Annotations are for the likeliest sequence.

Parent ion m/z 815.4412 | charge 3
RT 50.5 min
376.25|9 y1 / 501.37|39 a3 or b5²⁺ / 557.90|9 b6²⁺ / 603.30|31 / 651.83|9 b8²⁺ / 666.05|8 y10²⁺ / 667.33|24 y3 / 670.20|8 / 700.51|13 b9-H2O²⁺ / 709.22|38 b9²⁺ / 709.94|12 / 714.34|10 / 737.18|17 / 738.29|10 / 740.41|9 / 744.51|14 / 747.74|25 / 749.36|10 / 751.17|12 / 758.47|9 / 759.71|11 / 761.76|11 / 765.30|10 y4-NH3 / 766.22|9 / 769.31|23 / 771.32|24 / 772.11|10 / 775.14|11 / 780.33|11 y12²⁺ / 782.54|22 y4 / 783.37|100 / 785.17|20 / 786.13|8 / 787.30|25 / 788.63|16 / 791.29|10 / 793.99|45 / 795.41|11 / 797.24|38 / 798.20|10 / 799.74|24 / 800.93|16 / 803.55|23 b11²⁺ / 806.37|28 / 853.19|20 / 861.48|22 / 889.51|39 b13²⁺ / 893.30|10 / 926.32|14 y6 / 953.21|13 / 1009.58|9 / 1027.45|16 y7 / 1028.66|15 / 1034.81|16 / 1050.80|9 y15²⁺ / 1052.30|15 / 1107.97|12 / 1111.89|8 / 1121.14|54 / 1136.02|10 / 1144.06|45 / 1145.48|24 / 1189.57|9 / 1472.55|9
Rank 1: [+229.1629]-DLAK[+229.1629]DITSDTSGDYQK[+229.1629]
P(correct): 0.99
Could also be: none
PTMs: a TMT 6/10/11-plex tag on the N-terminus, a TMT 6/10/11-plex tag on K4 and a TMT 6/10/11-plex tag on K16; Calculated mass: 2443.3051 Da; Mass error: -1.4 ppm; Explained intensity: 24%; Bond coverage: 10 of 15; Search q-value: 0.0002; Observed mass: 2443.302 Da; Stretches of unproven order: L2-K4, D5-I6, T7-S8, Y14-Q15

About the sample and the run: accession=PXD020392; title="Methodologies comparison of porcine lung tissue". The biological material was derived from Sus scrofa domesticus. Conditions of this sample: material: lung tissue; tmt mix: control and hydrogen sulfide inhalation lung samples; fraction: fraction 4. Proteins were subjected to digestion with trypsin. MS2 spectra: CID, acquired on Orbitrap Fusion Lumos. Fragment tolerance: 0.5 m/z.